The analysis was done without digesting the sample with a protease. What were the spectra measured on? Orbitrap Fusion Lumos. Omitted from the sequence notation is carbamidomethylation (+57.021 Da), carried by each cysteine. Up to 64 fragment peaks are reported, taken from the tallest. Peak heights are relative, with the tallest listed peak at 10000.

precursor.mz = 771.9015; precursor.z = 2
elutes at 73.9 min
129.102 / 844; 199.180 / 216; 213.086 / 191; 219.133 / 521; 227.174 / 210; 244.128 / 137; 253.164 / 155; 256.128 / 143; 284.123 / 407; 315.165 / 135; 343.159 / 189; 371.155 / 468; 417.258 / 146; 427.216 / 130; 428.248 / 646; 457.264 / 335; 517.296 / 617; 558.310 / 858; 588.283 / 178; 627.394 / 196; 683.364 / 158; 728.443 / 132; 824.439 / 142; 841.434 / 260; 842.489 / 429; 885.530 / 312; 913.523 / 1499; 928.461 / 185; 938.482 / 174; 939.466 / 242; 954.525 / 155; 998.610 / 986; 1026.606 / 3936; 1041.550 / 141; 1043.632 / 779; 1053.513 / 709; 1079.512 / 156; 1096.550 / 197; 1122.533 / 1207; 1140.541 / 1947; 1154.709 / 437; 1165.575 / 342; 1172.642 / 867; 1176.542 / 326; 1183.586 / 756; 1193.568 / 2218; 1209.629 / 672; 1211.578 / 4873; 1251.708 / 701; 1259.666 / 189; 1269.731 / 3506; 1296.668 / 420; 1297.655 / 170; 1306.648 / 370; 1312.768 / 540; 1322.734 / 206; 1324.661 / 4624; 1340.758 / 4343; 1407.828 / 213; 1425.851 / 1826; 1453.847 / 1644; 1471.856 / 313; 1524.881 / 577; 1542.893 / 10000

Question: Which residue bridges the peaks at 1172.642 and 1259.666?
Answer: Observed difference: 87.024. Matching residue: serine (S). Residue mass: 87.032.

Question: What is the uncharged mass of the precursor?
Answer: In daltons, 1541.788, from (m/z − 1.00728) × 2.

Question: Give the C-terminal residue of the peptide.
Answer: Serine [S].

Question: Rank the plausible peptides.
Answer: DPASPLRMANSALIS
Match confidence: very strong, 99%
Also possible: -

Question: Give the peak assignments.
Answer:
m/z 219.13: y2
m/z 1172.64: y11
m/z 1259.67: y12
m/z 213.09: b2
m/z 284.12: b3
m/z 371.16: b4
m/z 939.47: b9
m/z 1053.51: b10
m/z 1140.54: b11
m/z 1211.58: b12
m/z 1324.66: b13
m/z 1122.53: b11-H2O
m/z 1193.57: b12-H2O
m/z 1306.65: b13-H2O
m/z 256.13: a3
m/z 343.16: a4
m/z 1183.59: a12
m/z 1296.67: a13
m/z 683.36: int PLRMAN

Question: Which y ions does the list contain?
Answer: y2, y11 and y12.